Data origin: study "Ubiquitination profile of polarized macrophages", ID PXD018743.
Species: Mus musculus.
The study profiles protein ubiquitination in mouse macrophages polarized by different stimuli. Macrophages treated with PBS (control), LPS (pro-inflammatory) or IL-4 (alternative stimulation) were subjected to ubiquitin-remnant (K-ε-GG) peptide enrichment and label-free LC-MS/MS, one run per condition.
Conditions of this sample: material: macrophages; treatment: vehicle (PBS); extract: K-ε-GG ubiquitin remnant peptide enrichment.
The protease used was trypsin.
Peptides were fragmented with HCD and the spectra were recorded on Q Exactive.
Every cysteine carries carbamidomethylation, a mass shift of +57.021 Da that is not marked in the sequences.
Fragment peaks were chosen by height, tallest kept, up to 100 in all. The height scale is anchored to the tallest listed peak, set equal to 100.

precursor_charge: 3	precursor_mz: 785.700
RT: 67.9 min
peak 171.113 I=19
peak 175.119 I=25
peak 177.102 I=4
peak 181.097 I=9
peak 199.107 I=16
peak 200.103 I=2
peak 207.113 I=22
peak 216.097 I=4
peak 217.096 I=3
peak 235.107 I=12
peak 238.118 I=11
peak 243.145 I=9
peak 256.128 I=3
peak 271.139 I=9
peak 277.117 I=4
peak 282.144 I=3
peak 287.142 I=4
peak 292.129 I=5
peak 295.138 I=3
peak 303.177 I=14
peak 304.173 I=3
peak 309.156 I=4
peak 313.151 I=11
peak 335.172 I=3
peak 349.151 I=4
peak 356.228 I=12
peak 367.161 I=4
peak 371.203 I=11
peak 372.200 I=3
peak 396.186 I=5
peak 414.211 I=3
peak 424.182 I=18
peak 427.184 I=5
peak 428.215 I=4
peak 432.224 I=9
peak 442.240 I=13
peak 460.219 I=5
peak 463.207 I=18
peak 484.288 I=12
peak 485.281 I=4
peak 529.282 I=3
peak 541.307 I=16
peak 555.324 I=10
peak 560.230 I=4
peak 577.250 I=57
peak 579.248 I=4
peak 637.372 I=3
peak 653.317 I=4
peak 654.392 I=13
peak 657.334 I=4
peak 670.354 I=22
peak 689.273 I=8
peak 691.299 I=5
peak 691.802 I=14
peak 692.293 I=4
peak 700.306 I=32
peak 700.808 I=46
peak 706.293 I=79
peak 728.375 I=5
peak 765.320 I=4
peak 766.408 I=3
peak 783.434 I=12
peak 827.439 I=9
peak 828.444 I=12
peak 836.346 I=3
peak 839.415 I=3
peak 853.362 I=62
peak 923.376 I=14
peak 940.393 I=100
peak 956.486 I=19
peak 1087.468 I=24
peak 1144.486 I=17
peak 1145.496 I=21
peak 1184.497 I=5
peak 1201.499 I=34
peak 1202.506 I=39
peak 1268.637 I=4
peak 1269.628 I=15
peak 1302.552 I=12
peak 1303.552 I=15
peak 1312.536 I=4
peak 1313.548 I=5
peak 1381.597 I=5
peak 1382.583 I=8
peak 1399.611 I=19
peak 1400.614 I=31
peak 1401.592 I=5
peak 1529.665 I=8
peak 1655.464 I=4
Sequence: [+42.0106]-MLK[+114.0429]QAVEPTGGFSFENCQR
Assignment confidence: secure, 99%
Modifications: acetylation on the N-terminus and a diglycine remnant of ubiquitin on K3; Calculated mass: 2354.0784 Da; Explained intensity: 79%; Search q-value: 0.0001; Neutral mass: 2354.078 Da
Peaks accounted for:
175.119,y1
303.177,y2
463.207,y3
577.250,y4
706.293,y5
853.362,y6
427.184,y6++
940.393,y7
1087.468,y8
1144.486,y9
1201.499,y10
1302.552,y11
1399.611,y12
700.306,y12++
287.142,b2
529.282,b3
657.334,b4
728.375,b5
827.439,b6
956.486,b7
1268.637,b11
560.230,y4-NH3
689.273,y5-NH3
1381.597,y12-H2O
1382.583,y12-NH3
691.299,y12-H2O++
171.113,internal-AV
181.097,internal-PT-H2O
199.107,internal-PT
200.103,internal-QA
207.113,internal-FS-CO
216.097,internal-TGG
217.096,internal-FS-H2O
235.107,internal-FS
238.118,internal-PTG-H2O
256.128,internal-PTG
277.117,internal-FE
292.129,internal-GFS
313.151,internal-PTGG
349.151,internal-GGFS
356.228,internal-LK[+114.0429]
371.203,internal-K[+114.0429]Q
428.215,internal-QAVE
442.240,internal-K[+114.0429]QA
460.219,internal-PTGGF
484.288,internal-LK[+114.0429]Q
541.307,internal-K[+114.0429]QAV
555.324,internal-LK[+114.0429]QA
700.808,y12++ M+1
1145.496,y9 M+1
1202.506,y10 M+1
1303.552,y11 M+1
1400.614,y12 M+1